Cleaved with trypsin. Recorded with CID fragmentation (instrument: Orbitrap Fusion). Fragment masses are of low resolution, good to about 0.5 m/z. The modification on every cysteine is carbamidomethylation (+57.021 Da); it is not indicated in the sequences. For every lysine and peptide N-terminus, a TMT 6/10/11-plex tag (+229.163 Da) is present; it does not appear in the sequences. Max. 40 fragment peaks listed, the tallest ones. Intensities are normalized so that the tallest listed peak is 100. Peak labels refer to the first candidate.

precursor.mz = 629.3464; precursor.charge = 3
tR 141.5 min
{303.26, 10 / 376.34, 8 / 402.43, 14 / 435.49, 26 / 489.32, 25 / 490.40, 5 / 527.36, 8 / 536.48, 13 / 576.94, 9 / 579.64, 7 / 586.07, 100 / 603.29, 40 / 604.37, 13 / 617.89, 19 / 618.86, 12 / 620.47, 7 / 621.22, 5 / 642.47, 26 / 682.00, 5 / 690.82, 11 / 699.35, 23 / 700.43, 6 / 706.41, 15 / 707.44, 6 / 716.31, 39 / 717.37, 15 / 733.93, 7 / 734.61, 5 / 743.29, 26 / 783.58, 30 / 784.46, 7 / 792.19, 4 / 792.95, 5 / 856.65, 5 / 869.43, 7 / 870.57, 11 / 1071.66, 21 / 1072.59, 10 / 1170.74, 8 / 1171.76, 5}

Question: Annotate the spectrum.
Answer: 303.26 is y2 | 402.43 is y3 | 489.32 is y4 | 603.29 is y5 | 716.31 is y6 | 706.41 is b4 | 869.43 is b5 | 435.49 is b5 2+ | 1071.66 is b7 | 536.48 is b7 2+ | 1170.74 is b8 | 586.07 is b8 2+ | 642.47 is b9 2+ | 743.29 is b11 2+ | 856.65 is b13 2+ | 682.00 is y12-H2O 2+ | 527.36 is b7-H2O 2+ | 576.94 is b8-H2O 2+ | 733.93 is b11-H2O 2+ | 783.58 is b12-H2O 2+ | 690.82 is y12 2+ or b10-H2O 2+ | 699.35 is b10 2+ or y6-NH3 | 490.40 is y4 M+1 | 604.37 is y5 M+1 | 707.44 is b4 M+1 | 717.37 is y6 M+1 | 1072.59 is b7 M+1 | 1171.76 is b8 M+1

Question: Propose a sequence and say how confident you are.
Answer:
#1 LYSLYSDVINSVQR 99%

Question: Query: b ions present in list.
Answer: b4, b5, b7, b8, b9, b11 and b13.